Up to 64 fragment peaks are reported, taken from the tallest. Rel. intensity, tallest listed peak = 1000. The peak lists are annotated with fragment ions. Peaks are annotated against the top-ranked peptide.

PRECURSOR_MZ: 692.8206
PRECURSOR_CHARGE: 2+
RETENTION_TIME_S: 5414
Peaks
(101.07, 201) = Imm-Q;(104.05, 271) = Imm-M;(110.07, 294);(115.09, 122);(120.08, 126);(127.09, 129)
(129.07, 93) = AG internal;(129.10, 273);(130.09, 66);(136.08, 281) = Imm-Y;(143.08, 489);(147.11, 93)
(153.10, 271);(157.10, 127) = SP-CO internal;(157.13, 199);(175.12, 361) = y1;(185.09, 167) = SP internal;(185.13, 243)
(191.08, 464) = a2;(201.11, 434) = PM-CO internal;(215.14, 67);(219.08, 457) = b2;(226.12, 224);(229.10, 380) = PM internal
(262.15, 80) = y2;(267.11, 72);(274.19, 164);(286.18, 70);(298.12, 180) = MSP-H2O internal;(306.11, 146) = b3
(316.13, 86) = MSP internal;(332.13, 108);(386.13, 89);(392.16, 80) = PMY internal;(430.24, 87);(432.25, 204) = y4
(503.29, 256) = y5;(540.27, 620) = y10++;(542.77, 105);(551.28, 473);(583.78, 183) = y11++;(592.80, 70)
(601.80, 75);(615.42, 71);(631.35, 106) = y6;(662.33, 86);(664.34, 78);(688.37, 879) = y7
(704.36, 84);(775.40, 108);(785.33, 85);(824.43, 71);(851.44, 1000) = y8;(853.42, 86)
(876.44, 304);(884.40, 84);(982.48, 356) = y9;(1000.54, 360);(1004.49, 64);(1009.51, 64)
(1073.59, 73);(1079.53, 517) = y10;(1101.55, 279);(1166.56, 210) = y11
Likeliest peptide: SMSPMYGQAGLSR
Assignment confidence: 99%
Mods: none
Calculated mass: 1383.6275 Da
Mass error: -0.6 ppm
Intensity explained: 58%
Bonds covered: 10 of 12
From protein: Hepatocyte nuclear factor 3-beta (FOXA2, Q9Y261)
Residues: 132-144
Species: Homo sapiens
Residues the ladder does not order: S1-M2, G10-L11

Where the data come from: This sample is of Homo sapiens origin. The sample: strain: LoVo. Fragmentation type: HCD.